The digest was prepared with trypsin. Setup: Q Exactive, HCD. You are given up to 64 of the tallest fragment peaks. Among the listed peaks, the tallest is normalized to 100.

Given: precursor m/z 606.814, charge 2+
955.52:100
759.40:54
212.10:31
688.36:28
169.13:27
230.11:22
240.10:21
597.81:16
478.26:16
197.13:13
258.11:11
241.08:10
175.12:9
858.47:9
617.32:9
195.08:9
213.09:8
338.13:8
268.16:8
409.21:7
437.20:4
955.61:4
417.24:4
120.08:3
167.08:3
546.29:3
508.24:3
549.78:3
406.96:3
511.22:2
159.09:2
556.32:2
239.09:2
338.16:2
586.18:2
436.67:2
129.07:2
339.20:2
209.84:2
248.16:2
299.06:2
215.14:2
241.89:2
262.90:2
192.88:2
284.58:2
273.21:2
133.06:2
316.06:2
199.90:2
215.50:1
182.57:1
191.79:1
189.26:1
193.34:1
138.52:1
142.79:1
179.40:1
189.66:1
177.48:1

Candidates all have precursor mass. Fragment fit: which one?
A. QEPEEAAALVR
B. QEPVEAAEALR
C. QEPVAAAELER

C, that is, QEPVAAAELER. Per candidate, the matched b and y ions number 5 for A, 6 for B and 10 for C.

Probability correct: 0.99
Explained peaks: 175.12 is y1; 417.24 is y3; 546.29 is y4; 617.32 is y5; 688.36 is y6; 759.40 is y7; 858.47 is y8; 955.52 is y9; 478.26 is y9++; 258.11 is b2; 240.10 is b2-H2O; 241.08 is b2-NH3; 338.13 is b3-NH3; 437.20 is b4-NH3; 508.24 is b5-NH3; 230.11 is a2; 597.81 is parent-H2O++; 169.13 is int(PV-CO); 197.13 is int(PV); 268.16 is int(PVA); 339.20 is int(PVAA)